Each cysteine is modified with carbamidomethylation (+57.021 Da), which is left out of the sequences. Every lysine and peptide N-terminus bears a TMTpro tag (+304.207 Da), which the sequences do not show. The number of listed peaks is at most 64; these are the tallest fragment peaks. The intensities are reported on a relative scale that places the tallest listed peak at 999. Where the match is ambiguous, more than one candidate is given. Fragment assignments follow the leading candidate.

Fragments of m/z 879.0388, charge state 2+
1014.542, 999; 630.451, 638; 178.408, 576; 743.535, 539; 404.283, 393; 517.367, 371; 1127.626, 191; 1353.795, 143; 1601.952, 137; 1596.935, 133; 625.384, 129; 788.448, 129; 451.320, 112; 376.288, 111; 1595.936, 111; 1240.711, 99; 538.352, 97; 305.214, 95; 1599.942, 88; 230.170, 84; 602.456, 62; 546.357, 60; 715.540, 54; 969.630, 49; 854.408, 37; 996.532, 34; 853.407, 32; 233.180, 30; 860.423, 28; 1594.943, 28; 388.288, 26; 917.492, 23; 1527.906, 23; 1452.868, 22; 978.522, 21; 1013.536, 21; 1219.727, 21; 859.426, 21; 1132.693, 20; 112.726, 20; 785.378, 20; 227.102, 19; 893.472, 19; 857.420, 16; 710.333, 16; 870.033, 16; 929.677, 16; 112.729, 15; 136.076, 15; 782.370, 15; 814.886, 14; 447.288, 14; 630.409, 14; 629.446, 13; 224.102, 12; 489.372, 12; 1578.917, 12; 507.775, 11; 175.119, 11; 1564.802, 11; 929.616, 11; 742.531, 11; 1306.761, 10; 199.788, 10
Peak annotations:
* 451.32 = y1
* 538.35 = y2
* 625.38 = y3
* 788.45 = y4
* 917.49 = y5
* 1014.54 = y6
* 507.78 = y6^2
* 1127.63 = y7
* 1240.71 = y8
* 1353.80 = y9
* 404.28 = b1
* 517.37 = b2
* 630.45 = b3
* 743.54 = b4
* 969.63 = b6
* 1132.69 = b7
* 1219.73 = b8
* 1306.76 = b9
* 996.53 = y6-H2O
* 376.29 = a1
* 489.37 = a2
* 602.46 = a3
* 715.54 = a4
* 870.03 = precursor-H2O^2
* 227.10 = internal PE
* 136.08 = imm Y
* 305.21 = cleaved tag
Matches:
1. VLLLPEYSSK [99%]
Molecular formula: C70[13C]14H139N13[15N]4O22; Precursor mass error: -0.1 ppm; Explained intensity: 72%; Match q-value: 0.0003; Observed mass: 1756.063 Da; Order taken from the database: none

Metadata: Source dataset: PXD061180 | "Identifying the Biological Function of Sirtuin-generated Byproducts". organism=Homo sapiens. Sample conditions: strain: HCT116; material: cell lysate; extract: soluble fraction after 48-58 °C heat gradient; multiplexed treatments: water control, O-acetyl-ADP-ribose, ADP-ribose, nicotinamide, NAD, AMP (1 mM each). Digestion protease: trypsin. MS2 spectra: HCD, acquired on Orbitrap Fusion Lumos.